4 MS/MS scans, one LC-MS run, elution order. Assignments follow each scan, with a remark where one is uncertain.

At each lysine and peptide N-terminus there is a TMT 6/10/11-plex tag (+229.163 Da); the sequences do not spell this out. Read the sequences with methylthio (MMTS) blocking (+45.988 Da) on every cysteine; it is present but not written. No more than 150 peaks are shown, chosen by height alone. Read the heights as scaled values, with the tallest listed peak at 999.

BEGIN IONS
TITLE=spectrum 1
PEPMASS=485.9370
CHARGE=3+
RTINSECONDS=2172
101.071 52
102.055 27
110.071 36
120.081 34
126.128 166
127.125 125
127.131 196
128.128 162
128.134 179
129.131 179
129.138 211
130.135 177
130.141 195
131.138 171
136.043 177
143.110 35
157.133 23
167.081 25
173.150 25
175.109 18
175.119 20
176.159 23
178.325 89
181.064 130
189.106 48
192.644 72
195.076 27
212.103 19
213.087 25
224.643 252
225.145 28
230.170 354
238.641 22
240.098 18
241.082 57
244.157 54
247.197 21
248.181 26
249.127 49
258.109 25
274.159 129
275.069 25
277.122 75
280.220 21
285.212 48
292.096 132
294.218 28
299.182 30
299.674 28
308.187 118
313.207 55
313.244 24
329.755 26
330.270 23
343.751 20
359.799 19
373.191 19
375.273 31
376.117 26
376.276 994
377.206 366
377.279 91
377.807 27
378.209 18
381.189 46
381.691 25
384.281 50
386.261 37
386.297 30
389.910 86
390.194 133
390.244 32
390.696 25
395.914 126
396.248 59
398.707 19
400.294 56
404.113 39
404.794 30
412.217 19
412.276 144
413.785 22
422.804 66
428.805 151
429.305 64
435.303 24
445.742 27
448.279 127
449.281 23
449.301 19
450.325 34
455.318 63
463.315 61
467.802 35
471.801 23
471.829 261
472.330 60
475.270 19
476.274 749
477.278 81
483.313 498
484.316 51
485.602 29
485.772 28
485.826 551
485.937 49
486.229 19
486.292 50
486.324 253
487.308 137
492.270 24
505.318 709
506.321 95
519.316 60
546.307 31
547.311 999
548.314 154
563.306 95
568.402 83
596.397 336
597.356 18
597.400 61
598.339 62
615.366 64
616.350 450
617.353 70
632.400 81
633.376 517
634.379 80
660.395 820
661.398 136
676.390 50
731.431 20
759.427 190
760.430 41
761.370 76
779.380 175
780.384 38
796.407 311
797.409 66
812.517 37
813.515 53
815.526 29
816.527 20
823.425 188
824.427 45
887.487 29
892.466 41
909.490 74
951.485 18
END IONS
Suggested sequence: M[Oxidation]VALM[Dioxidation]QEK, 0.90
PTMs: oxidation on M1 and dioxidation on M5
Calculated monoisotopic mass: 1454.7879 Da
Peak identities: 101.07 = immonium Q, 102.06 = immonium E, 126.13 = reporter, 127.13 = reporter, 127.13 = reporter, 128.13 = reporter, 128.13 = reporter, 129.13 = reporter, 129.14 = reporter, 130.14 = reporter, 130.14 = reporter, 131.14 = reporter, 230.17 = intact tag, 240.10 = QE-18 internal, 244.16 = y_2-18^2, 249.13 = LM[Dioxidation]-28 internal, 258.11 = QE internal, 277.12 = LM[Dioxidation] internal, 292.10 = M[Dioxidation]Q internal, 308.19 = y_3-18^2, 376.28 = y_1, 377.21 = b_1, 377.28 = y_1+i, 378.21 = b_1+i, 390.19 = y_4-17^2, 390.70 = y_4-17^2+i, 398.71 = y_4^2, 412.28 = b_2-64, 448.28 = a_2, 449.28 = a_2+i, 476.27 = b_2, 477.28 = b_2+i, 483.31 = b_3-64, 484.32 = b_3-64+i, 485.94 = precursor^3, 487.31 = y_2-18, 505.32 = y_2, 506.32 = y_2+i, 519.32 = a_3, 547.31 = b_3, 548.31 = b_3+i, 596.40 = b_4-64, 597.40 = b_4-64+i, 615.37 = y_3-18, 616.35 = y_3-17, 617.35 = y_3-17+i, 632.40 = a_4, 633.38 = y_3, 634.38 = y_3+i, 660.40 = b_4, 661.40 = b_4+i, 759.43 = b_5-64, 760.43 = b_5-64+i, 779.38 = y_4-17, 780.38 = y_4-17+i, 796.41 = y_4, 797.41 = y_4+i, 823.43 = b_5, 824.43 = b_5+i, 887.49 = b_6-64, 892.47 = y_5-17, 909.49 = y_5, 951.49 = b_6

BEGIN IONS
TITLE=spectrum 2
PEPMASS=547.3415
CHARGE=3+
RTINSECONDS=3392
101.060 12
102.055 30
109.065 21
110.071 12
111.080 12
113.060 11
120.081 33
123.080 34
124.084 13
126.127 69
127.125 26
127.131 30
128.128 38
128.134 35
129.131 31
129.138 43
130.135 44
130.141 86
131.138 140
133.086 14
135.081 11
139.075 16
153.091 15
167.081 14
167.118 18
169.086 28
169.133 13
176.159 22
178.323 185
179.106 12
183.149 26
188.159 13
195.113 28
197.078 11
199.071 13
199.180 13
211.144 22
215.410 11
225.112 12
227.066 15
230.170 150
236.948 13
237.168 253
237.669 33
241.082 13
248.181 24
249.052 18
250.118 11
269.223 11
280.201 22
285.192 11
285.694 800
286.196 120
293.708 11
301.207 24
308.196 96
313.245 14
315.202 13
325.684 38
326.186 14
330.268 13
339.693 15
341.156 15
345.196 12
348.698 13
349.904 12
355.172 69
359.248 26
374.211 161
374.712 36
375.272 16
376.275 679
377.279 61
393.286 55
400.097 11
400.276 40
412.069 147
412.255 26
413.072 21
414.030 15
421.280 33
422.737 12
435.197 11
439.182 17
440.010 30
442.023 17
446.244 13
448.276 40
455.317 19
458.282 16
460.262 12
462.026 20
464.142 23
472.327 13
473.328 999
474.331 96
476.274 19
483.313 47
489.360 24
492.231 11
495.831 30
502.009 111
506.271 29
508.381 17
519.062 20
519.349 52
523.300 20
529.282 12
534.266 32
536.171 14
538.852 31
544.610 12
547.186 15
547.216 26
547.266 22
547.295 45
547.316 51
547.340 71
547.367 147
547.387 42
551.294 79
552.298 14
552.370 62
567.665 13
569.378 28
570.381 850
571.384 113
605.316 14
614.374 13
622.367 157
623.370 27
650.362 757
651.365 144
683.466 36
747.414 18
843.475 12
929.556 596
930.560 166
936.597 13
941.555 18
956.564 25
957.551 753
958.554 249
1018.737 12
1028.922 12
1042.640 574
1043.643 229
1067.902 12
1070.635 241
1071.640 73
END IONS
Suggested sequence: AFRSH[Oxidation]LLPPK, 0.70
Peak identities: 110.07 = immonium H, 120.08 = immonium F, 126.13 = reporter, 127.13 = reporter, 127.13 = reporter, 128.13 = reporter, 128.13 = reporter, 129.13 = reporter, 129.14 = reporter, 130.14 = reporter, 130.14 = reporter, 131.14 = reporter, 167.12 = PP-28 internal, 183.15 = LP-28 internal, 195.11 = PP internal, 211.14 = LP internal, 230.17 = intact tag, 237.17 = y_2^2, 237.67 = y_2^2+i, 285.69 = y_3^2, 286.20 = y_3^2+i, 301.21 = b_1, 308.20 = LPP internal, 359.25 = y_1-17, 376.28 = y_1, 377.28 = y_1+i, 421.28 = LLPP internal, 422.74 = b_5^2, 448.28 = b_2, 455.32 = y_2-18, 473.33 = y_2, 474.33 = y_2+i, 547.34 = precursor^3, 552.37 = y_3-18, 570.38 = y_3, 571.38 = y_3+i, 683.47 = y_4, 929.56 = a_6, 930.56 = a_6+i, 957.55 = b_6, 958.55 = b_6+i, 1042.64 = a_7, 1043.64 = a_7+i, 1070.64 = b_7, 1071.64 = b_7+i

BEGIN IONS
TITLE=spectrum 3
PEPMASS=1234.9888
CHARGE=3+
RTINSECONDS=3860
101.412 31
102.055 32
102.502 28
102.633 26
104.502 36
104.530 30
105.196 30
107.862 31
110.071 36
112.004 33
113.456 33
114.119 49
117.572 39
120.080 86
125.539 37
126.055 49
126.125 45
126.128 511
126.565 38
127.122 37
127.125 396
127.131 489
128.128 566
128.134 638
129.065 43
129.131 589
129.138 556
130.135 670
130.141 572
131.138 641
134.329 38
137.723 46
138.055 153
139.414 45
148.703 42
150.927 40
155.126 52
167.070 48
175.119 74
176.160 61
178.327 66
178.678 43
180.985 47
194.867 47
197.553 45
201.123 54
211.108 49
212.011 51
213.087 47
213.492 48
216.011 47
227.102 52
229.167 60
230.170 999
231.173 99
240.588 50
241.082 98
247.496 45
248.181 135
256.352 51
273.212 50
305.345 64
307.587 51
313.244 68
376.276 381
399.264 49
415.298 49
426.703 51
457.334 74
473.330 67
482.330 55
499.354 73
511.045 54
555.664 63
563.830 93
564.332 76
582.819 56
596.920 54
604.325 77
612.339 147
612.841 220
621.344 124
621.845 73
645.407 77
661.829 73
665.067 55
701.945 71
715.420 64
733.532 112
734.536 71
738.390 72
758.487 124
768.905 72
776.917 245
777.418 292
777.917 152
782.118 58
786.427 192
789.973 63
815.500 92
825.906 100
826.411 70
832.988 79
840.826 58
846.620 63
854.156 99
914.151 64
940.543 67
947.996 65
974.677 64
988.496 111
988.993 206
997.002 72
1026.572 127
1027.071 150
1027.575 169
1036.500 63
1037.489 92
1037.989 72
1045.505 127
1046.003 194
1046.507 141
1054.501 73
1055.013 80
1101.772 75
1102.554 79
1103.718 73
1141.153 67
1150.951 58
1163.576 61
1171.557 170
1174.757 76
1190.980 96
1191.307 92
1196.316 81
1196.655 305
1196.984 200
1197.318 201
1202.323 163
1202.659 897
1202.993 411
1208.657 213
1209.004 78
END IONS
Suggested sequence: LRPSRSAEDLT[Phospho]DGSYDDILNAEQLKK isolated at M+1, 0.85
PTMs: phosphorylation on T11
Calculated monoisotopic mass: 3700.9282 Da
Peak identities: 102.06 = immonium E, 126.13 = reporter, 126.13 = reporter, 127.12 = reporter, 127.13 = reporter, 127.13 = reporter, 128.13 = reporter, 128.13 = reporter, 129.13 = reporter, 129.14 = reporter, 130.14 = reporter, 130.14 = reporter, 131.14 = reporter, 230.17 = intact tag, 231.17 = intact tag+i, 376.28 = y_1, 415.30 = y_3-17^2, 482.33 = b_2-17, 499.35 = b_2, 563.83 = b_8^2, 564.33 = b_8^2+i, 612.34 = b_9-18^2, 612.84 = b_9-18^2+i, 621.34 = b_9^2, 621.85 = b_9^2+i, 733.53 = y_2, 734.54 = y_2+i, 776.92 = b_12-98^2, 777.42 = b_12-98^2+i, 777.92 = b_12-98^2+2i, 815.50 = y_10^2, 825.91 = b_12^2, 826.41 = b_12^2+i, 846.62 = y_3, 974.68 = y_4, 1026.57 = y_14^2, 1027.07 = y_14^2+i, 1027.58 = y_14^2+2i, 1045.51 = b_17-98^2, 1046.00 = b_17-98^2+i, 1046.51 = b_17-98^2+2i, 1103.72 = y_5, 1174.76 = y_6

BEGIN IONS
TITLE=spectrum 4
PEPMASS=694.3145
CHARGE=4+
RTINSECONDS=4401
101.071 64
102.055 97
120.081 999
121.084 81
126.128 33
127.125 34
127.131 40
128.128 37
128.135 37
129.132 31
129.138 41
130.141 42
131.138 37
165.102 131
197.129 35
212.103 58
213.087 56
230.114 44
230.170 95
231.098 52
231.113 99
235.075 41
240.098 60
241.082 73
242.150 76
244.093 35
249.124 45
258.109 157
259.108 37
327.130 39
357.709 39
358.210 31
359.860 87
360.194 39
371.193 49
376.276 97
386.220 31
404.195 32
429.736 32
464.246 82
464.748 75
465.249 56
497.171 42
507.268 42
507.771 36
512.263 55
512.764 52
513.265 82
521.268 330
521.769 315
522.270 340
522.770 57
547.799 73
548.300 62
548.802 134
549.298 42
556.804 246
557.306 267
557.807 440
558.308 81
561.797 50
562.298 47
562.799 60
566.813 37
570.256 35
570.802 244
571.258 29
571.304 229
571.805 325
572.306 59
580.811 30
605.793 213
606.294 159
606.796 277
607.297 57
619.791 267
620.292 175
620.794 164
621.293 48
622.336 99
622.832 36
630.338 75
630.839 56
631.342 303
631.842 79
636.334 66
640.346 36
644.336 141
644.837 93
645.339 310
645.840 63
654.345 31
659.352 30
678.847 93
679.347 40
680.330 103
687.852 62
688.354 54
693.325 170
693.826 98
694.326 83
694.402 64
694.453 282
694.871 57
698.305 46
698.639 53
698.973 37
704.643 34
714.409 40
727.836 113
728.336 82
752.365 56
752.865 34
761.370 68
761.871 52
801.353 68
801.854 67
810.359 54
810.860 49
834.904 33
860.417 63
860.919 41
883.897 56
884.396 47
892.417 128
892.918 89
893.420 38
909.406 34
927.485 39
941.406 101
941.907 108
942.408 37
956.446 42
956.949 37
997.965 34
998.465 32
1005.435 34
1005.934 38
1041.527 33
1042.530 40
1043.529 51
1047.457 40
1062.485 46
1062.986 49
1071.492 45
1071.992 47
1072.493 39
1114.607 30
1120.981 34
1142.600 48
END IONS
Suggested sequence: RAGAEGSS[Phospho]NVFSM[Oxidation]FDQTQIQEF, 0.70; or RAGAEGS[Phospho]SNVFSM[Oxidation]FDQTQIQEF, 0.25
Peak identities, taking the likeliest candidate: 101.07 = immonium Q, 102.06 = immonium E, 120.08 = immonium F, 121.08 = immonium F+i, 126.13 = reporter, 127.13 = reporter, 127.13 = reporter, 128.13 = reporter, 128.14 = reporter, 129.13 = reporter, 129.14 = reporter, 130.14 = reporter, 131.14 = reporter, 230.17 = intact tag, 240.10 = GAE-18 internal, 258.11 = GAE internal, 357.71 = b_5^2, 358.21 = b_5^2+i, 371.19 = IQE internal, 386.22 = b_6^2, 429.74 = b_7^2, 464.25 = b_8-98^2, 464.75 = b_8-98^2+i, 465.25 = b_8-98^2+2i, 497.17 = SM[Oxidation]FD internal, 521.27 = b_9-98^2, 521.77 = b_9-98^2+i, 522.27 = b_9-98^2+2i, 522.77 = b_9-98^2+3i, 570.26 = b_9^2, 570.80 = b_10-98^2, 571.30 = b_10-98^2+i, 571.81 = b_10-98^2+2i, 572.31 = b_10-98^2+3i, 619.79 = b_10^2, 620.29 = b_10^2+i, 620.79 = b_10^2+2i, 621.29 = b_10^2+3i, 644.34 = b_11-98^2, 644.84 = b_11-98^2+i, 687.85 = b_12-98^2, 688.35 = b_12-98^2+i, 714.41 = b_5, 727.84 = b_12-18^2, 728.34 = b_12-18^2+i, 761.37 = b_13-98^2, 761.87 = b_13-98^2+i, 801.35 = b_13-18^2, 801.85 = b_13-18^2+i, 810.36 = b_13^2, 810.86 = b_13^2+i, 834.90 = b_14-98^2, 883.90 = b_14^2, 884.40 = b_14^2+i, 892.42 = b_15-98^2, 892.92 = b_15-98^2+i, 893.42 = b_15-98^2+2i, 927.49 = b_8-98, 941.41 = b_15^2, 941.91 = b_15^2+i, 942.41 = b_15^2+2i, 956.45 = b_16-98^2, 956.95 = b_16-98^2+i, 1005.44 = b_16^2, 1005.93 = b_16^2+i, 1041.53 = b_9-98, 1042.53 = b_9-98+i, 1043.53 = b_9-98+2i

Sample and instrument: Sampled organism(s): Mus musculus. Recorded for this sample: strain: C57BL/6J; material: quadriceps muscle; extract: TiO2 phosphopeptide enrichment (acetyl-lysine flow-through); sex: male; mixed groups: young, aged, aged + Corylin, pooled reference. Digestion enzyme: trypsin. Recorded on Orbitrap Fusion Lumos.